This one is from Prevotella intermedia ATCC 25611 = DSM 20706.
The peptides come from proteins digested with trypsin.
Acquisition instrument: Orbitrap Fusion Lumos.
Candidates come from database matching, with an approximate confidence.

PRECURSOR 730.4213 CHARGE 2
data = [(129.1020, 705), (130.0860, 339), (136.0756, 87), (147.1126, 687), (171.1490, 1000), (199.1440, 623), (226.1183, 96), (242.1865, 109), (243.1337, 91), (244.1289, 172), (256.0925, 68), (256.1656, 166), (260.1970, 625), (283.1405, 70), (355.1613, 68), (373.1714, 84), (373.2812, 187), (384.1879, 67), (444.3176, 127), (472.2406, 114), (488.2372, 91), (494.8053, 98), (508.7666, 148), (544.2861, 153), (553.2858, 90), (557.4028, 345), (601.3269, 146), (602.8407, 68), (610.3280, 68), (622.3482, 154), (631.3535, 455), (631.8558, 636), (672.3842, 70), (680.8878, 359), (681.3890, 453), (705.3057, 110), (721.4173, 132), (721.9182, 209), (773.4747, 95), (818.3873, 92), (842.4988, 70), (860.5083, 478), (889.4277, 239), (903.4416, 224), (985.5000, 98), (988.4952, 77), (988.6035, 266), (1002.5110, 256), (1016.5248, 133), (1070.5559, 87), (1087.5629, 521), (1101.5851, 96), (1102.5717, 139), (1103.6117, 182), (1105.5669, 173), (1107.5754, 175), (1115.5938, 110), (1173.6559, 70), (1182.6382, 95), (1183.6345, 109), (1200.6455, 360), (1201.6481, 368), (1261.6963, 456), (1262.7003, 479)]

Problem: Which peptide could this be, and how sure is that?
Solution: VVGTDKSTDLALIK - 99%

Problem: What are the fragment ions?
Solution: a2+ (171.1490), y1-H2O+ (129.1020), y1+ (147.1126), y12++ isotope (631.8558), y2+ (260.1970), b2+ (199.1440), b11+ (1087.5629), y12+ isotope (1262.7003), y8+ (860.5083), y12+ (1261.6963), y12++ (631.3535), y13++ isotope (681.3890), b12+ isotope (1201.6481), b12+ (1200.6455), y13++ (680.8878), y5+ (557.4028), y1-NH3+ (130.0860), y9+ (988.6035), b9+ (903.4416), prec-H2O++ isotope (721.9182), y3+ (373.2812), int(DK) (244.1289), b3+ (256.1656), y12-H2O++ (622.3482), b11++ (544.2861), b10++ (508.7666), b10+ (1016.5248), prec-H2O++ (721.4173), y4+ (444.3176), b5+ (472.2406), b12-H2O+ isotope (1183.6345), y2-H2O+ (242.1865), y9++ (494.8053), b12-H2O+ (1182.6382), y7+ (773.4747), int(VGTD) (373.1714), y8-H2O+ (842.4988), y11++ (602.8407)

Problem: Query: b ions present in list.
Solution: b2, b3, b5, b9, b10, b11 and b12.

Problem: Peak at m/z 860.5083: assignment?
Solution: Assignment for m/z 860.5083: y8+, i.e. the last 8 residues (STDLALIK), charge 1+.

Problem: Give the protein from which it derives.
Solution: Deoxyribonuclease HsdR (CUC04_04645, A0A2G9IG64), residues 143 to 156 (other genes whose proteins hold it: 7).

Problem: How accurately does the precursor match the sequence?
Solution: m/z calculated: 730.4220. Resulting error: -0.9 ppm.